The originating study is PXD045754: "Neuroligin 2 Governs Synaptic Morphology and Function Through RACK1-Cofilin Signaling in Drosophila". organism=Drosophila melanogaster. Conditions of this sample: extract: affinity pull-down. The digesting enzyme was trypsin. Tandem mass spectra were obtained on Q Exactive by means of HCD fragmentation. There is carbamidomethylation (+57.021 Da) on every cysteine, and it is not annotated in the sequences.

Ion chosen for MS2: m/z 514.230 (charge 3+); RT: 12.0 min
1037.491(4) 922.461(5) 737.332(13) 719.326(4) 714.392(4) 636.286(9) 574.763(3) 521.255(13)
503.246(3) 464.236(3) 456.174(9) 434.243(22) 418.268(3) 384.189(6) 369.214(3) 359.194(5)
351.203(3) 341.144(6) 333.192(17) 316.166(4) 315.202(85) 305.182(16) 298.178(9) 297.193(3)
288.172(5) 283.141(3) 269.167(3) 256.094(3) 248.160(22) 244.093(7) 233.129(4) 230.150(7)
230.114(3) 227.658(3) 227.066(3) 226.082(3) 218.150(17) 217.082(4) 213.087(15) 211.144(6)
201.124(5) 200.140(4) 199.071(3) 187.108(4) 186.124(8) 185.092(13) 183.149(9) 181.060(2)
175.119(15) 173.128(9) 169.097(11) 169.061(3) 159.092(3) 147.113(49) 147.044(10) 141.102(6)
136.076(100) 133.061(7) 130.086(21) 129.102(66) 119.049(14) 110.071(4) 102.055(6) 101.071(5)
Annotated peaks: 101.071 immonium Q, 102.055 immonium E, 129.102 y1-H2O, 130.086 y1-NH3, 136.076 immonium Y, 147.113 y1, 230.150 y2-H2O, 233.129 a2, 248.160 y2, 341.144 PDQ internal, 359.194 y3-H2O, 456.174 PDQD internal, 464.236 y4, 503.246 y5-H2O, 521.255 y5, 574.763 y11-NH3²⁺, 636.286 y6, 719.326 y7-H2O, 737.332 y7, 922.461 y9, 1037.491 y10
Peptide candidates:
- YPDQDGKTDGSETK, probability 0.99
PTMs: none
Elemental formula: C63H97N17O28
Calculated monoisotopic mass: 1539.6689 Da
Matched intensity: 48%
Bond coverage: 8 of 13
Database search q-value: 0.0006